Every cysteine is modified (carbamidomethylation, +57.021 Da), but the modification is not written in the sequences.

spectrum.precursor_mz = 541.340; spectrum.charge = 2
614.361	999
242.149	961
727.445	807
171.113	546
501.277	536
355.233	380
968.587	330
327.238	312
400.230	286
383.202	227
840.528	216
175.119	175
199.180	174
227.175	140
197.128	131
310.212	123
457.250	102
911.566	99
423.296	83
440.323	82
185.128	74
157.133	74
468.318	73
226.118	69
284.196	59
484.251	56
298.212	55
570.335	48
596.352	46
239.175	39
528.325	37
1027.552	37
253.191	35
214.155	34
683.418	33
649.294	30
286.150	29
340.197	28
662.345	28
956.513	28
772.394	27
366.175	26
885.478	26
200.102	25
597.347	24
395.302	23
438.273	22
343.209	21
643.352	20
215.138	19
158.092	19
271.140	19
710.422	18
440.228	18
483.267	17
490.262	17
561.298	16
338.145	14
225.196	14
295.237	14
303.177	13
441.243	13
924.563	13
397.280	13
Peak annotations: 175.119: y1 +R; 303.177: y2 +Q; 400.230: y3 +P; 501.277: y4 +T; 614.361: y5 +I; 727.445: y6 +L; 840.528: y7 +L; 911.566: y8 +A; 968.587: y9 +G; 171.113: b2 +IG; 242.149: b3 +A; 355.233: b4 +L; 468.318: b5 +L; 158.092: y1-NH3; 286.150: y2-NH3; 383.202: y3-NH3; 483.267: y4-H2O; 484.251: y4-NH3; 596.352: y5-H2O; 710.422: y6-NH3; 214.155: a3; 327.238: a4; 440.323: a5; 157.133: AL-CO internal; 185.128: AL internal; 197.128: IT-H2O internal; 215.138: IT internal; 226.118: PQ internal
What it could be:
#1 IGALLITPQR [secure, 99%]
Mods: none | Formula: C49H88N14O13 | Calculated mass: 1080.6655 Da | Share of listed intensity explained: 82% | Cleavages seen: 9 of 9 | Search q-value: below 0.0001 | Organism: Ruegeria pomeroyi | Residues the ladder does not order: none
Another precursor seems to contribute: LLAVAQAALEDGKPAR/3 at m/z 541.65, with 227.175: b2; 298.212: b3; 343.209: y3; 397.280: b4; 528.325: y5; 643.352: y6; 772.394: y7; 885.478: y8; 956.513: y9; 1027.552: y10

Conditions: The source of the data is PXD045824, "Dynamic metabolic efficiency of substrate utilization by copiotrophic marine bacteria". Species in the dataset: Alteromonas macleodii and Ruegeria pomeroyi DSS-3. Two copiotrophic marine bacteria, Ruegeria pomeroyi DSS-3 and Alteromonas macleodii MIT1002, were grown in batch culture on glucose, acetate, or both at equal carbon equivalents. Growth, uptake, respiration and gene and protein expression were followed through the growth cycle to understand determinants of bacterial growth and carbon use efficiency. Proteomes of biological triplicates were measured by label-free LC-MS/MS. Sample conditions: strain: DSS-3; material: cells; medium: glucose + acetate. Digestion was done with trypsin. The instrument used was Orbitrap Fusion.